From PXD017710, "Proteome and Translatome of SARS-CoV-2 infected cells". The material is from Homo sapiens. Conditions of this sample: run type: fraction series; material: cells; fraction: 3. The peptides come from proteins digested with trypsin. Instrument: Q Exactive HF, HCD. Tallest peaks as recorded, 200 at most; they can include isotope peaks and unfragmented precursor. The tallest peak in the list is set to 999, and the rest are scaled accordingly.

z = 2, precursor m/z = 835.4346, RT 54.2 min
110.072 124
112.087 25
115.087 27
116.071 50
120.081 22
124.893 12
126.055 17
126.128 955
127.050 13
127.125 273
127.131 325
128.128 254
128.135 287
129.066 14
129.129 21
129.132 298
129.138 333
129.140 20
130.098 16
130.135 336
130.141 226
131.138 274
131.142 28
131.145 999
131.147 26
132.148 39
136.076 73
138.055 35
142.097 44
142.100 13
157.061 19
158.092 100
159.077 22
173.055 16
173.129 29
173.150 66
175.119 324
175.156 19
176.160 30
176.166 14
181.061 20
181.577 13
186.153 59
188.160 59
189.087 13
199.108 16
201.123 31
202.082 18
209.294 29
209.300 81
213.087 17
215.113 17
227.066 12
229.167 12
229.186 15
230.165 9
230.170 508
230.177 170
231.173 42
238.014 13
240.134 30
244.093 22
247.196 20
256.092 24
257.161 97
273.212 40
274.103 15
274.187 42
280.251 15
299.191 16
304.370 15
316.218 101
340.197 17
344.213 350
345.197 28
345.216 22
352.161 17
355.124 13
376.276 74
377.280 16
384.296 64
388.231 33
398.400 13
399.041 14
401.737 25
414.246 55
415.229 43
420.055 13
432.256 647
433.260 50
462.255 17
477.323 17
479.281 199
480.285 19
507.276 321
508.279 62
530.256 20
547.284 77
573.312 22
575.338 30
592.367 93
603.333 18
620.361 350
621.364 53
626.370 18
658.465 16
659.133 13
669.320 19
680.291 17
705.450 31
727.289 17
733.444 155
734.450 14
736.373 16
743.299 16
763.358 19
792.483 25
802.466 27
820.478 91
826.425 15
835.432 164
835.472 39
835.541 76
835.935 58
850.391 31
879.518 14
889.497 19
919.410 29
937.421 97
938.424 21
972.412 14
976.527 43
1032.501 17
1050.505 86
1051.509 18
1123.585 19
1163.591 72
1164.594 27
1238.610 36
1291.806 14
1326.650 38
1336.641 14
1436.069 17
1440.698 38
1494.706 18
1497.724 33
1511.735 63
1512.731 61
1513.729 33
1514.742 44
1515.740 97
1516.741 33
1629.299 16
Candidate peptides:
  (tmt)-NYLLSSSEDGTVR (99%)
Mods: a TMT 6/10/11-plex tag on the N-terminus | Error: +1.5 ppm | Share of listed intensity explained: 80% | Cleavages seen: 10 of 12 | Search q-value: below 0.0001 | Measured neutral mass: 1668.855 Da | Residues whose order the peaks leave open: S7-E8, G10-T11
Fragment matches:
reporter	131.145
reporter	126.128
y4	432.256
whole tag	230.170
b1	344.213
b3	620.361
reporter	130.135
reporter	129.138
reporter	127.131
y1	175.119
b2	507.276
reporter	129.132
reporter	128.135
reporter	131.138
reporter	127.125
reporter	128.128
reporter	130.141
a2	479.281
precursor^2	835.432
b4	733.444
a1	316.218
y1-NH3	158.092
y9	937.421
y2-NH3	257.161
a3	592.367
b5	820.478
y10	1050.505
y5	547.284
Y immonium	136.076
y11	1163.591
b2 M+1	508.279
precursor^2 M+1	835.935
y4-H2O	414.246
b3 M+1	621.364
y4 M+1	433.260
y4-NH3	415.229
b7-H2O	976.527
whole tag M+1	231.173
y2	274.187
reporter M+1	132.148
y12	1326.650
b9	1238.610
a4	705.450
y8	850.391
LS internal	201.123
y9-H2O	919.410
LS-CO internal	173.129
reporter	131.142
b5-H2O	802.466
y11 M+1	1164.594
reporter	131.147
a5	792.483
R-NH3 immonium	112.087
DGT-H2O internal	256.092
GT internal	159.077
b1 M+1	345.216
y9 M+1	938.424
reporter	129.129
y5-NH3	530.256
reporter	129.140
a2 M+1	480.285
b6-H2O	889.497
y7	763.358
b8	1123.585
y10 M+1	1051.509
b3-NH3	603.333
y10-H2O	1032.501
DG internal	173.055
precursor-H2O^2	826.425
DGT internal	274.103
b4 M+1	734.450